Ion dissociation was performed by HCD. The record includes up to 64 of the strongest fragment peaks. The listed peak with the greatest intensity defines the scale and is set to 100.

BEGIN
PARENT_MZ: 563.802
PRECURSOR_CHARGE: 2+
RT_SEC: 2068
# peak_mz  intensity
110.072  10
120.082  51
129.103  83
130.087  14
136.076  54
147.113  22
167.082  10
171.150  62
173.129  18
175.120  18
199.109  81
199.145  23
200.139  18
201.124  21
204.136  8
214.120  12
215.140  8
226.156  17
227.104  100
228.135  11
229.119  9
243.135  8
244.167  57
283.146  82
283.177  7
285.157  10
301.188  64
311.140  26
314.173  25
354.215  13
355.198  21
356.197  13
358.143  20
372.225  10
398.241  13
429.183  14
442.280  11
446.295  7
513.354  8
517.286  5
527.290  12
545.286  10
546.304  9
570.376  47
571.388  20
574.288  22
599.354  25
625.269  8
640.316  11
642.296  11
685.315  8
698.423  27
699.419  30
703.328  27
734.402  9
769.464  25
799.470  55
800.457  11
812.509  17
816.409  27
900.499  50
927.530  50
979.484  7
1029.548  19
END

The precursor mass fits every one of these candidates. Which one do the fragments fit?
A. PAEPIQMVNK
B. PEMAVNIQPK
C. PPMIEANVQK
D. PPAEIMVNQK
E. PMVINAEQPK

Answer: B, PEMAVNIQPK.

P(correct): 99%
Peak assignments:
y1-H2O: 129.103
y1-NH3: 130.087
y1: 147.113
a2: 199.109
y2-H2O: 226.156
b2: 227.104
y2: 244.167
int. AVN: 285.157
y3-H2O: 354.215
y3-NH3: 355.198
int. NIQ: 356.197
b3: 358.143
y3: 372.225
int. AVNI: 398.241
b4: 429.183
y5: 599.354
b6-NH3: 625.269
b6: 642.296
y6: 698.423
y7: 769.464
y8: 900.499
y9: 1029.548